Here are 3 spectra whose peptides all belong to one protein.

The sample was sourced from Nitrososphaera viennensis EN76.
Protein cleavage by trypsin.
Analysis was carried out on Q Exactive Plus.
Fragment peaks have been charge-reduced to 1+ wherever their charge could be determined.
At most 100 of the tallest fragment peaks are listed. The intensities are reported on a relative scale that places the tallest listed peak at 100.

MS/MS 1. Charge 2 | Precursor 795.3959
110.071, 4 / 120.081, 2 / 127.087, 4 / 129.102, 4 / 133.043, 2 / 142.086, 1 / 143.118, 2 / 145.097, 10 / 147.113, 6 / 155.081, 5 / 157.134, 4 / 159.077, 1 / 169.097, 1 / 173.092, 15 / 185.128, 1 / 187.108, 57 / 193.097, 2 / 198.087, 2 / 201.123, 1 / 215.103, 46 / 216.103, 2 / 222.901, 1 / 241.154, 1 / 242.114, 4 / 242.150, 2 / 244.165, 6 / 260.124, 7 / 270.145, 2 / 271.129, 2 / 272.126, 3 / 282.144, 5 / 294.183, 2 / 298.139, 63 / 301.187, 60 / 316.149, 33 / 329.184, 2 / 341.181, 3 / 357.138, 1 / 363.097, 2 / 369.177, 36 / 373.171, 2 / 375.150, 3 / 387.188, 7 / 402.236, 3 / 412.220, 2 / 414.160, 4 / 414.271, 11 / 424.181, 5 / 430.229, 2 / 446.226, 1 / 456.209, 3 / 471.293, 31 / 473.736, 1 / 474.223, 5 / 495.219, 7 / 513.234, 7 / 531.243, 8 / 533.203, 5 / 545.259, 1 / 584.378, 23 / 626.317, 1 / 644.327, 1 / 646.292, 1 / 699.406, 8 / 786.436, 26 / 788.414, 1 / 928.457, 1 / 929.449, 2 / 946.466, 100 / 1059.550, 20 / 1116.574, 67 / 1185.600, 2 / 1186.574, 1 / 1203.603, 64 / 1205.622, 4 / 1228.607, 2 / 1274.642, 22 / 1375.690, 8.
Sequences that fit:
1. DVTASGIC(cam)SDIGIGPK: 0.99
Fragment assignments: [(147.11, "y1"), (244.17, "y2"), (301.19, "y3"), (414.27, "y4"), (471.29, "y5"), (584.38, "y6"), (699.41, "y7"), (786.44, "y8"), (946.47, "y9"), (473.74, "y9^2"), (1059.55, "y10"), (1116.57, "y11"), (1203.60, "y12"), (1274.64, "y13"), (1375.69, "y14"), (215.10, "b2"), (316.15, "b3"), (387.19, "b4"), (474.22, "b5"), (531.24, "b6"), (644.33, "b7"), (129.10, "y1-H2O"), (928.46, "y9-H2O"), (1185.60, "y12-H2O"), (1186.57, "y12-NH3"), (298.14, "b3-H2O"), (369.18, "b4-H2O"), (456.21, "b5-H2O"), (513.23, "b6-H2O"), (626.32, "b7-H2O"), (187.11, "a2"), (446.23, "a5"), (127.09, "internal GP-CO"), (145.10, "internal TA-CO"), (155.08, "internal GP"), (159.08, "internal AS"), (173.09, "internal TA"), (201.12, "internal VT"), (242.11, "internal TAS-H2O"), (260.12, "internal TAS"), (329.18, "internal ASGI"), (363.10, "internal C(cam)SD"), (373.17, "internal SDIG"), (133.04, "imm(C(cam))")]

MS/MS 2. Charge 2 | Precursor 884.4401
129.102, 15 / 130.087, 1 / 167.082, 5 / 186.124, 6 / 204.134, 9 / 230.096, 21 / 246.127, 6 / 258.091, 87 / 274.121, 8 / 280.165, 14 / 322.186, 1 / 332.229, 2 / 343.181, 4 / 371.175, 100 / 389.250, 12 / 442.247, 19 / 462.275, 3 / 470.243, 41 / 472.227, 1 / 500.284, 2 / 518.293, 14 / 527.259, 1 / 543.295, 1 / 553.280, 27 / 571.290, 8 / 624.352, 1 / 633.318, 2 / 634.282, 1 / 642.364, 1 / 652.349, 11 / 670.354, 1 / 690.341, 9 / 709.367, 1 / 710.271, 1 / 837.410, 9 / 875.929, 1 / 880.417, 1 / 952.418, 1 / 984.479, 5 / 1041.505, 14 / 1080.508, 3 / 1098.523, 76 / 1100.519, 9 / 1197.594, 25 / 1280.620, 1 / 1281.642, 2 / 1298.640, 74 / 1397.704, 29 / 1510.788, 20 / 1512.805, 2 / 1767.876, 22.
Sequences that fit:
1. PC(cam)LVTVGGFFGDEGKGK: 0.99
Fragment assignments: [(204.13, "y2"), (332.23, "y3"), (389.25, "y4"), (518.29, "y5"), (633.32, "y6"), (690.34, "y7"), (837.41, "y8"), (984.48, "y9"), (1041.51, "y10"), (1098.52, "y11"), (1197.59, "y12"), (1298.64, "y13"), (1397.70, "y14"), (1510.79, "y15"), (258.09, "b2"), (371.18, "b3"), (470.24, "b4"), (571.29, "b5"), (670.35, "b6"), (129.10, "y1-H2O"), (130.09, "y1-NH3"), (186.12, "y2-H2O"), (500.28, "y5-H2O"), (1080.51, "y11-H2O"), (1280.62, "y13-H2O"), (553.28, "b5-H2O"), (652.35, "b6-H2O"), (709.37, "b7-H2O"), (230.10, "a2"), (343.18, "a3"), (442.25, "a4"), (543.30, "a5"), (642.36, "a6"), (875.93, "precursor-NH3^2"), (1767.88, "precursor"), (246.13, "internal C(cam)L-CO"), (274.12, "internal C(cam)L")]

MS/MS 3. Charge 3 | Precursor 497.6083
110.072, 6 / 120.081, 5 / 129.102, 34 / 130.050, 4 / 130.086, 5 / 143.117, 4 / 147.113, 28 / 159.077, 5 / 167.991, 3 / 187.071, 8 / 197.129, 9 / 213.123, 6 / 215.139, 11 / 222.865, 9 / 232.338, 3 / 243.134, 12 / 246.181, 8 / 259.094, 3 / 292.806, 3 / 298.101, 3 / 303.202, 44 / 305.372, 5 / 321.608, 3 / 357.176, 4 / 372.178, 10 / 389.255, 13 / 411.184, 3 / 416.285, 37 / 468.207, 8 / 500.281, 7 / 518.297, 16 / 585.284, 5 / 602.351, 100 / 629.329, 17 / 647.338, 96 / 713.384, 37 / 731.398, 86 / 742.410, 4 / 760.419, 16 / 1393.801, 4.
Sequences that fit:
1. KFIEEIEGELGVK: 0.99
Fragment assignments: [(147.11, "y1"), (246.18, "y2"), (303.20, "y3"), (416.29, "y4"), (602.35, "y6"), (731.40, "y7"), (389.26, "b3"), (518.30, "b4"), (647.34, "b5"), (760.42, "b6"), (129.10, "y1-H2O"), (130.09, "y1-NH3"), (713.38, "y7-H2O"), (500.28, "b4-H2O"), (629.33, "b5-H2O"), (742.41, "b6-H2O"), (159.08, "internal EG-CO"), (187.07, "internal EG"), (215.14, "internal IE-CO"), (243.13, "internal IE"), (259.09, "internal EE"), (357.18, "internal GELG"), (372.18, "internal IEE"), (120.08, "imm(F)")]

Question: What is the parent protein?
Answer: Adenylosuccinate synthetase (purA, A0A060HL88).

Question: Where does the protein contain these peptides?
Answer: PCLVTVGGFFGDEGKGK (2-18), DVTASGICSDIGIGPK (194-209), KFIEEIEGELGVK (304-316).

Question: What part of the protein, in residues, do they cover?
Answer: Coverage by residue: 46 of 334 (14%).